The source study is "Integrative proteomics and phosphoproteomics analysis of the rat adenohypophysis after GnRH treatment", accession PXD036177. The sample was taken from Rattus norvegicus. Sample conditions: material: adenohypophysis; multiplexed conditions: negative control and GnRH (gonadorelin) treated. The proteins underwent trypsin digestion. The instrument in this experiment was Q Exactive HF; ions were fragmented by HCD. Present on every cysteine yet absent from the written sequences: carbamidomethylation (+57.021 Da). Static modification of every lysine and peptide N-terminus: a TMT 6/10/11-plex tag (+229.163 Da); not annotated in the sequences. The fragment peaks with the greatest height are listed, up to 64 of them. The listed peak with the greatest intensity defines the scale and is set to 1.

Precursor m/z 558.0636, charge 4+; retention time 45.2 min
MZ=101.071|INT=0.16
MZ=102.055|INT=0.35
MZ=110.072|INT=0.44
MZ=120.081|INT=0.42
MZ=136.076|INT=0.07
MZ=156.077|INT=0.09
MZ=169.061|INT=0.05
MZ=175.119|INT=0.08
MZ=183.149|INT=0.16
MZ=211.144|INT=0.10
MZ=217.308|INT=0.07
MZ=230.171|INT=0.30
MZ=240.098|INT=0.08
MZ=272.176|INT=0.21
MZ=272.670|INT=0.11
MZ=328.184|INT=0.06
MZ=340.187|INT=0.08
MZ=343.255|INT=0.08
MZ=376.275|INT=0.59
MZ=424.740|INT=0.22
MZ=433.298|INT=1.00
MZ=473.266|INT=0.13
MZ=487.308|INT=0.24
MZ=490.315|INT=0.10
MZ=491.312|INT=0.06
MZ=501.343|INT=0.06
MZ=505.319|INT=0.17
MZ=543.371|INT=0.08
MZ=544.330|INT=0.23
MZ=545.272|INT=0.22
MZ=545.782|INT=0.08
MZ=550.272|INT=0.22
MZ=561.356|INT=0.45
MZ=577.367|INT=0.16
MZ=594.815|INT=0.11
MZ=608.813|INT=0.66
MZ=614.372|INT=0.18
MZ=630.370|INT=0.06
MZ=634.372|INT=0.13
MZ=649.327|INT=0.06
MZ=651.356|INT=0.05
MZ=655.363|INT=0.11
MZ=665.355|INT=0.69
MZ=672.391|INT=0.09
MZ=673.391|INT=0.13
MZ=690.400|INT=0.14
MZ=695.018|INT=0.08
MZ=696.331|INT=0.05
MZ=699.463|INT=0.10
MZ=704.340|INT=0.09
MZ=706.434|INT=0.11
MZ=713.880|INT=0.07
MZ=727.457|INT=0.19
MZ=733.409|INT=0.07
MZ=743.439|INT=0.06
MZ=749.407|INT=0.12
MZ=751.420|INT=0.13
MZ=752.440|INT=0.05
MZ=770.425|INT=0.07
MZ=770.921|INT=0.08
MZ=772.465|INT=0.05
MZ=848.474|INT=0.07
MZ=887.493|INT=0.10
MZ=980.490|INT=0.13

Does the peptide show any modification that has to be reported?
Reportable modification: yes; deamidation on N5.

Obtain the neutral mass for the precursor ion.
Applying (m/z − 1.00728) × 4 yields 2228.225 Da.

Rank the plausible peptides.
* GSIFN(deam)SGSHVLPLEQGK [very high, 98%]

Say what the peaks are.
y2 433.30; b11++ 665.36; b10++ 608.81; y1 376.28; y3 561.36; H immonium 110.07; F immonium 120.08; E immonium 102.06; whole tag 230.17; b3 487.31; y3-NH3 544.33; b9-H2O++ 550.27; Q immonium 101.07; internal LP-CO 183.15; y4 690.40; b4 634.37; b8 980.49; b5 749.41; y3-NH3++ 272.67; internal LP 211.14; y4-H2O 672.39; internal PLE 340.19; b13++ M+1 770.92; b12++ 713.88; b13++ 770.43

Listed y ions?
y1, y2, y3 and y4.

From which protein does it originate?
Alpha-1-macroglobulin (A1m, Q63041), residues 502 to 518; the same sequence is also encoded elsewhere (other genes: 1).